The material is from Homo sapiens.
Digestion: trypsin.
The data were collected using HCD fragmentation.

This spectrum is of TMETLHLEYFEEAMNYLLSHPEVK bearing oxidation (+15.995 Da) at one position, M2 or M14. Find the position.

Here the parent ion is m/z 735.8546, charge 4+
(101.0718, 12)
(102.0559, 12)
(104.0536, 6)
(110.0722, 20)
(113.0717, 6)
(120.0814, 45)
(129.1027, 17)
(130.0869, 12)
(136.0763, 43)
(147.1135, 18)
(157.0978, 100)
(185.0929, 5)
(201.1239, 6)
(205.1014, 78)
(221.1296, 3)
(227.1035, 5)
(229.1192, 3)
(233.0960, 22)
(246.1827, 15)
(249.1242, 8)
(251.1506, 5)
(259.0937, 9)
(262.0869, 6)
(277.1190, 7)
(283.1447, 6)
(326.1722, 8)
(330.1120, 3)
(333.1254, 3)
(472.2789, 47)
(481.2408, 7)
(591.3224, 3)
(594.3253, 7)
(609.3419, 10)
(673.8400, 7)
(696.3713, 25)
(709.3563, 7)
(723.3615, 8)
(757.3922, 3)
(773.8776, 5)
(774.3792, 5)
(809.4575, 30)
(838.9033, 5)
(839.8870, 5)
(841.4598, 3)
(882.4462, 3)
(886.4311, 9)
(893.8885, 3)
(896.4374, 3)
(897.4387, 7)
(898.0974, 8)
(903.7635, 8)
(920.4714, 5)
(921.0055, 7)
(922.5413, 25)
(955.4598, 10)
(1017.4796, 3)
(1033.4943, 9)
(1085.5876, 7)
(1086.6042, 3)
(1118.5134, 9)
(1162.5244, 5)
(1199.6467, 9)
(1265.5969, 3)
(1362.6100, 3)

The position is M14, as in TMETLHLEYFEEAM(ox)NYLLSHPEVK. The assignment to M14 agrees with b2 at 233.0960, b8 at 955.4598 and b9 at 1118.5134, while the assignment to M2 does not.

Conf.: very strong
Fragment matches: 147.1135 -> y1 +K, 246.1827 -> y2 +V, 472.2789 -> y4 +PE, 609.3419 -> y5 +H, 696.3713 -> y6 +S, 809.4575 -> y7 +L, 922.5413 -> y8 +L, 1085.5876 -> y9 +Y, 1199.6467 -> y10 +N, 673.8400 -> y11^2+ +M(ox), 709.3563 -> y12^2+ +A, 773.8776 -> y13^2+ +E, 233.0960 -> b2 +TM, 955.4598 -> b8, 1118.5134 -> b9 +Y, 1265.5969 -> b10 +F, 129.1027 -> y1-H2O, 130.0869 -> y1-NH3, 591.3224 -> y5-H2O, 205.1014 -> a2, 201.1239 -> LS internal, 227.1035 -> PE internal, 229.1192 -> EV internal, 249.1242 -> FE-CO internal, 251.1506 -> LH internal, 259.0937 -> EE internal, 262.0869 -> M(ox)N internal, 277.1190 -> FE internal, 326.1722 -> PEV internal, 333.1254 -> AM(ox)N internal, 481.2408 -> ETLH internal, 102.0559 -> E immonium, 104.0536 -> M immonium, 110.0722 -> H immonium, 120.0814 -> F immonium, 136.0763 -> Y immonium, 774.3792 -> y13^2+ isotope